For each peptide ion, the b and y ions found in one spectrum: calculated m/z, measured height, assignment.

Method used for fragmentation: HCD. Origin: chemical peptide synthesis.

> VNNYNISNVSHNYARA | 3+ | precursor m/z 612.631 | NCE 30
214.119: 65 [b2]
246.156: 5 [y2]
317.193: 7 [y3]
328.162: 26 [b3]
366.183: 10 [y6++]
409.699: 13 [y7++]
459.233: 7 [y8++]
480.257: 11 [y4]
491.225: 4 [b4]
516.255: 16 [y9++]
559.771: 100 [y10++]
594.299: 25 [y5]
605.268: 2 [b5]
616.313: 55 [y11++]
621.797: 7 [b11++]
673.334: 86 [y12++]
678.818: 13 [b12++]
718.352: 1 [b6]
731.358: 24 [y6]
754.866: 56 [y13++]
760.350: 11 [b13++]
795.868: 2 [b14++]
805.384: 2 [b7]
811.887: 63 [y14++]
818.390: 56 [y7]
868.909: 30 [y15++]
917.459: 13 [y8]
919.427: 2 [b8]
1031.502: 14 [y9]
1118.534: 42 [y10]
1231.618: 7 [y11]
1345.661: 6 [y12]

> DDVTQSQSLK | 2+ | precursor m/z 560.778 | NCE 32
147.113: 17 [y1]
231.061: 42 [b2]
260.197: 6 [y2]
330.130: 19 [b3]
347.229: 12 [y3]
396.217: 7 [y7++]
431.177: 12 [b4]
445.751: 3 [y8++]
475.287: 6 [y4]
562.320: 40 [y5]
690.378: 37 [y6]
791.426: 100 [y7]
890.494: 14 [y8]

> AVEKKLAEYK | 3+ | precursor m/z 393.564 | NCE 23
147.113: 7 [y1]
171.113: 26 [b2]
255.632: 1 [y4++]
300.155: 3 [b3]
310.176: 29 [y2]
312.174: 3 [y5++]
335.218: 6 [b6++]
370.737: 1 [b7++]
376.221: 3 [y6++]
435.258: 4 [b8++]
439.219: 5 [y3]
440.269: 25 [y7++]
504.790: 100 [y8++]
510.256: 23 [y4]
516.790: 2 [b9++]
554.324: 51 [y9++]
556.345: 5 [b5]
623.340: 12 [y5]
669.429: 1 [b6]
751.435: 15 [y6]
879.530: 2 [y7]

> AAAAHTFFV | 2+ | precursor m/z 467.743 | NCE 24
118.086: 85 [y1]
143.081: 48 [b2]
214.119: 6 [b3]
262.135: 1 [b6++]
265.155: 60 [y2]
285.156: 1 [b4]
335.669: 10 [b7++]
396.706: 4 [y7++]
409.203: 15 [b8++]
412.223: 1 [y3]
422.215: 9 [b5]
432.224: 5 [y8++]
513.271: 1 [y4]
523.262: 12 [b6]
650.330: 6 [y5]
670.331: 81 [b7]
721.367: 10 [y6]
792.404: 62 [y7]
817.399: 100 [b8]
863.441: 12 [y8]

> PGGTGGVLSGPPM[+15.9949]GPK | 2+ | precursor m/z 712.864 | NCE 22
147.113: 7 [y1]
155.081: 7 [b2]
212.103: 9 [b3]
244.166: 9 [y2]
301.187: 13 [y3]
313.151: 35 [b4]
370.172: 9 [b5]
427.194: 7 [b6]
526.262: 82 [b7]
545.275: 7 [y5]
635.827: 17 [y14++]
639.346: 77 [b8]
642.328: 46 [y6]
664.337: 22 [y15++]
699.349: 96 [y7]
726.378: 46 [b9]
783.400: 16 [b10]
786.381: 100 [y8]
899.466: 89 [y9]
998.534: 13 [y10]
1055.555: 15 [y11]
1112.577: 16 [y12]